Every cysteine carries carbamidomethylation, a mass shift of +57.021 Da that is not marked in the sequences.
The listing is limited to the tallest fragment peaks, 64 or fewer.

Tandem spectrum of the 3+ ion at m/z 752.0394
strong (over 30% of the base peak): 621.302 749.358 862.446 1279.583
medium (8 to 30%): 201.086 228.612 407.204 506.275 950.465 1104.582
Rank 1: AKFYPEDVAEEIIQDVTMR (0.90)
Modifications: none | Chemical formula: C100H156N24O33S | Precursor error: -1.0 ppm | Explained intensity: 94% | Backbone bonds with an ion: 8 of 18 | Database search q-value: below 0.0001 | Protein: Moesin/ezrin/radixin homolog 1 (erm-1, G5EGU8) | Organism: Caenorhabditis elegans | Precursor neutral mass: 2253.096 Da | Residues the ladder does not order: A1-V8, A9-E10, T17-R19
Annotation: int AE at 201.09; y3 at 407.20; y4 at 506.28; y5 at 621.30; y6 at 749.36; y7 at 862.45; b8 at 950.47; y9 at 1104.58; b11 at 1279.58

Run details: The sample originates from Caenorhabditis elegans. Sample conditions: material: whole animals, neuronal proteins labelled by TurboID; genotype: pan-neuronal pkc-1(A160E) gain of function; pan-neuronal TurboID; time: young adult; extract: streptavidin-enriched proteins, total peptides. Digestion protease: trypsin. Mass spectrometer: Q Exactive HF. Fragmentation method: HCD.